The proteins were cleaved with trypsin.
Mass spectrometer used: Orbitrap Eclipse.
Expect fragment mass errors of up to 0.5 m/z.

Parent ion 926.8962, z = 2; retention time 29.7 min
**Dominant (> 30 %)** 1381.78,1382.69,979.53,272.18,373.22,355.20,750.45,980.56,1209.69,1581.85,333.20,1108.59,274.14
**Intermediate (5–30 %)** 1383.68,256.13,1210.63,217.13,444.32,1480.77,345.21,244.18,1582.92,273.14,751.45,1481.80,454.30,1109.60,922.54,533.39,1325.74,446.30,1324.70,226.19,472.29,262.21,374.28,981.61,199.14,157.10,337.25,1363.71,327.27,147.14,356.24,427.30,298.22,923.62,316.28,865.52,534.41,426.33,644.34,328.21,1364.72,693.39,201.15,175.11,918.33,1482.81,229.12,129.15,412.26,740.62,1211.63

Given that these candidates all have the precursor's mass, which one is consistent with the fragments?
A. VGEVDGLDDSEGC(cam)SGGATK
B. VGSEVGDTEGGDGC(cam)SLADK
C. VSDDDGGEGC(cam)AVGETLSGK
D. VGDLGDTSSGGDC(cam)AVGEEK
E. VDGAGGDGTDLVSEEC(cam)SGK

(B)
The number of matched b and y ions is 3 for A, 21 for B, 1 for C, 5 for D and 3 for E.

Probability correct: 0.99
Assigned peaks:
129.15  a2 or y1-H2O
147.14  y1
157.10  b2
226.19  b3-H2O
244.18  b3
262.21  y2
316.28  y3-NH3
333.20  y3
345.21  a4
355.20  b4-H2O
356.24  b4-H2O 13C
373.22  b4
374.28  b4 13C
444.32  a5
446.30  y4
454.30  b5-H2O
472.29  b5
533.39  y5
644.34  b7
693.39  y6
750.45  y7
751.45  y7 13C
865.52  y8
918.33  precursor-H2O 2+
922.54  y9
923.62  y9 13C
979.53  y10
980.56  y10 13C
1108.59  y11
1109.60  y11 13C
1209.69  y12
1210.63  y12 13C
1324.70  y13
1363.71  y14-H2O
1364.72  y14-H2O 13C
1381.78  y14
1382.69  y14 13C
1480.77  y15
1481.80  y15 13C